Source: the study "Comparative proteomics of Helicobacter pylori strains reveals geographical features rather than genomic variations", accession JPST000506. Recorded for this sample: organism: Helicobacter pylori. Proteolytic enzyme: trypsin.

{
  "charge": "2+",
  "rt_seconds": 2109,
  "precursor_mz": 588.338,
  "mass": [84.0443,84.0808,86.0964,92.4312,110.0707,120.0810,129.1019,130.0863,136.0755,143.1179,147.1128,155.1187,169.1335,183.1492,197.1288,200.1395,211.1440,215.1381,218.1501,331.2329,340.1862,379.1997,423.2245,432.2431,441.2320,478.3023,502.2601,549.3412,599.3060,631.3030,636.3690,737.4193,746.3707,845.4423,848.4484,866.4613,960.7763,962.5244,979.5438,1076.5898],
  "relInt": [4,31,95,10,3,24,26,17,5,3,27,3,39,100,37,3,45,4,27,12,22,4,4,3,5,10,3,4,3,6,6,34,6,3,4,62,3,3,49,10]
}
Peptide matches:
  VPLETSAFIAK (prob. 0.99)
Formula: C55H90N12O16
Calculated monoisotopic mass: 1174.6598 Da
Intensity explained: 92%
Bonds covered: 10 of 10
From protein: DNA polymerase I (polA, P56105)
Fragment assignments: 84.0443 = imm. E-18, 84.0808 = imm. K-17, 86.0964 = imm. L/I, 120.0810 = imm. F, 129.1019 = y_1-18, 130.0863 = y_1-17, 147.1128 = y_1, 169.1335 = a_2, 183.1492 = int. PL-28, 197.1288 = b_2, 200.1395 = y_2-18, 211.1440 = int. PL, 218.1501 = y_2, 331.2329 = y_3, 340.1862 = int. PLE, 441.2320 = int. PLET, 478.3023 = y_4, 549.3412 = y_5, 599.3060 = int. PLETSA, 636.3690 = y_6, 737.4193 = y_7, 845.4423 = b_8, 848.4484 = y_8-18, 866.4613 = y_8, 962.5244 = y_9-17, 979.5438 = y_9, 1076.5898 = y_10